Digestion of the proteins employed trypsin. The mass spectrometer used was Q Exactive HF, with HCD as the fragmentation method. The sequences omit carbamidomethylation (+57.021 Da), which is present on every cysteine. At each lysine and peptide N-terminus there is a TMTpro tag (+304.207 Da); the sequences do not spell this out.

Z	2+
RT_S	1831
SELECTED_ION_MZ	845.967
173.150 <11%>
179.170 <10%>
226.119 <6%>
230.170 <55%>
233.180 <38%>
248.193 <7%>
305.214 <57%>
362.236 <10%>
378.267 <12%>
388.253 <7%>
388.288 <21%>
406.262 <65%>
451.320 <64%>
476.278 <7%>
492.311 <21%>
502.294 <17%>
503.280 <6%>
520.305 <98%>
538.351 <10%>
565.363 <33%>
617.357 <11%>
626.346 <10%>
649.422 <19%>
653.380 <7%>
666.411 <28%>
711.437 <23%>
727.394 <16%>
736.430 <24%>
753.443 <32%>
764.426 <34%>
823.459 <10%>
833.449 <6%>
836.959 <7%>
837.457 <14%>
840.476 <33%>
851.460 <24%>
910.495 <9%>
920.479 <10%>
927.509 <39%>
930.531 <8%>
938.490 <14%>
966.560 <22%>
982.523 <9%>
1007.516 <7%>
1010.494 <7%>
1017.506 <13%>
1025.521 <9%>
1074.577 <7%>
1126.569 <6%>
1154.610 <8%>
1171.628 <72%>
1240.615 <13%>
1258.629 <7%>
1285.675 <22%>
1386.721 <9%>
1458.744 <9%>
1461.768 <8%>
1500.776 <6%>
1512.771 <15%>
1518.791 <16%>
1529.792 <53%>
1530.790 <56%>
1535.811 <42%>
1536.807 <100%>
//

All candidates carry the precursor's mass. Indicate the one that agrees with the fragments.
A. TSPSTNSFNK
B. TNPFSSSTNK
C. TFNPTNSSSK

Option B, TNPFSSSTNK.

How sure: very strong
Peak annotations:
m/z 451.320: y1
m/z 565.363: y2
m/z 666.411: y3
m/z 753.443: y4
m/z 840.476: y5
m/z 927.509: y6
m/z 1074.577: y7
m/z 1171.628: y8
m/z 1285.675: y9
m/z 406.262: b1
m/z 520.305: b2
m/z 617.357: b3
m/z 764.426: b4
m/z 851.460: b5
m/z 938.490: b6
m/z 1025.521: b7
m/z 1126.569: b8
m/z 1240.615: b9
m/z 1154.610: y8-NH3
m/z 502.294: b2-H2O
m/z 503.280: b2-NH3
m/z 833.449: b5-H2O
m/z 920.479: b6-H2O
m/z 1007.516: b7-H2O
m/z 378.267: a1
m/z 492.311: a2
m/z 736.430: a4
m/z 823.459: a5
m/z 910.495: a6
m/z 836.959: p-H2O++
m/z 837.457: p-NH3++
m/z 305.214: cleaved tag